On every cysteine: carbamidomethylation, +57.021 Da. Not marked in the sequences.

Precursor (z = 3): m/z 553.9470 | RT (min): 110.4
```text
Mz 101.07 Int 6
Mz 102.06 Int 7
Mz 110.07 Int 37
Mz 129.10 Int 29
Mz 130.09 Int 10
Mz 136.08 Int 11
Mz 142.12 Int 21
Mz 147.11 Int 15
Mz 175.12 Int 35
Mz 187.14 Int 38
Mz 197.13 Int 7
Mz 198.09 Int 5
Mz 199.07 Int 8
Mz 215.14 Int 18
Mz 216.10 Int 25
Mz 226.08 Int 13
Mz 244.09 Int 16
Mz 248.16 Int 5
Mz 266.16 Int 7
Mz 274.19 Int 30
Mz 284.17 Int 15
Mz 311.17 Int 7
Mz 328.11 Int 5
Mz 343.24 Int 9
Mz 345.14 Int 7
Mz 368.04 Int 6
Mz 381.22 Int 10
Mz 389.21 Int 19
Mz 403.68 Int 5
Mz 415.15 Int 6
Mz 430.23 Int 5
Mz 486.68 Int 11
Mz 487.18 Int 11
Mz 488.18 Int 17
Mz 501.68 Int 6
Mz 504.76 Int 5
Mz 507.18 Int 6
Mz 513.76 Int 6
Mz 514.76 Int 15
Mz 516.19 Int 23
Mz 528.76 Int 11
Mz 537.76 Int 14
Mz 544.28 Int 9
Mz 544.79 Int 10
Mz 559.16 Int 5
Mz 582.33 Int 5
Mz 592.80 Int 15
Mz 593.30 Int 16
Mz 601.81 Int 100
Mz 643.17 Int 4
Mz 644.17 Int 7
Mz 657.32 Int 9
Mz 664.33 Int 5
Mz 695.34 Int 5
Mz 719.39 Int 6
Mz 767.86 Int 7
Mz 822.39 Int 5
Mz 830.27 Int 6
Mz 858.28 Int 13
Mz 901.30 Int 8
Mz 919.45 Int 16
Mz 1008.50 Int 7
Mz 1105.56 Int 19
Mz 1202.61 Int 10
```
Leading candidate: ITNEPPTGMHANLHK
Est. probability: 0.99
Close rivals: none
Mods: none
Theoretical neutral mass: 1658.8199 Da
Explained intensity: 54%
Bonds covered: 8 of 14
Residues whose order the peaks leave open: I1-T2, N3-E4, T7-M9, A11-L13
Ion assignments:
E immonium: 102.06
H immonium: 110.07
y1-H2O+: 129.10
y1-NH3+: 130.09
y1+: 147.11
a2+: 187.14
b2-H2O+: 197.13
int(TN-H2O): 198.09
b2+: 215.14
int(TN): 216.10
int(NE-H2O): 226.08
int(NE): 244.09
y2-H2O+: 266.16
y2+: 284.17
b3-H2O+: 311.17
int(TNE): 345.14
y9++: 504.76
y10-H2O++: 544.28
y5+: 582.33
y11-H2O++: 592.80
y11-NH3++: 593.30
y11++: 601.81
y12-H2O++: 657.32
y6+: 719.39
y9+: 1008.50
y10+: 1105.56
y11+: 1202.61

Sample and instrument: Source species: Homo sapiens. Sample conditions: material: ejaculated spermatozoa. Enzyme: trypsin. Method used for fragmentation: HCD.